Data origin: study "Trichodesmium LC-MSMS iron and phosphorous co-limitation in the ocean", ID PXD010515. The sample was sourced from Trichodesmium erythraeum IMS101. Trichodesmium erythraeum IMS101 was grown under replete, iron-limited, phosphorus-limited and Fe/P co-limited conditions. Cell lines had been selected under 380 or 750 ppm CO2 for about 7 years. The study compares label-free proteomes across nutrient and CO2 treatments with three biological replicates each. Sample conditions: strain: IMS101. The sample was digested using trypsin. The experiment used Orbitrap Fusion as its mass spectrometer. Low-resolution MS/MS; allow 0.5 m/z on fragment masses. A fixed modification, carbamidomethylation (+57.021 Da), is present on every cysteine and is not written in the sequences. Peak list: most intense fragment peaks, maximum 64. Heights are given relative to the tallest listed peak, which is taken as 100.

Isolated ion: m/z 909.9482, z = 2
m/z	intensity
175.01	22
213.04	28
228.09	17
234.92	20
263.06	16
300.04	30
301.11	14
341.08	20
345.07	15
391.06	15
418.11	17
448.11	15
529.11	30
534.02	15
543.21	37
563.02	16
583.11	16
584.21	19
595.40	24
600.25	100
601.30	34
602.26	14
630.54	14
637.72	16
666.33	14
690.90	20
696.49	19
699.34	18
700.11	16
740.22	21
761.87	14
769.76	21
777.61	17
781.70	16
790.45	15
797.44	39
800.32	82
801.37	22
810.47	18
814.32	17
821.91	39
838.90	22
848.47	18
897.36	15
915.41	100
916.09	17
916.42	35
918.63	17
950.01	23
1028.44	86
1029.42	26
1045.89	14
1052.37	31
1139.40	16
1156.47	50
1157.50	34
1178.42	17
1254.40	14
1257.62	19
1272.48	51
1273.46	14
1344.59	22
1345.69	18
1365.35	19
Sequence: FDPDSTQIDTVGPTLGR
Confidence: very high, 99%
Precursor mass error: +1.3 ppm
Intensity explained: 46%
Bond coverage: 12 of 16
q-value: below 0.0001
Protein match: Protein-export membrane protein SecF (secF, Q10UU5)
Residues the ladder does not order: F1-D2, P3-D4, P13-T14, L15-G16
Assignments:
y9: 915.41
y6: 600.25
y10: 1028.44
y8: 800.32
y11: 1156.47
y5: 543.21
y11+i: 1157.50
y6+i: 601.30
y10+i: 1029.42
y8+i: 801.37
y1: 175.01
y13: 1344.59
a2: 234.92
y12: 1257.62
y13+i: 1345.69
y7: 699.34
b2: 263.06
y9-H2O: 897.36
y3: 345.07
a5: 534.02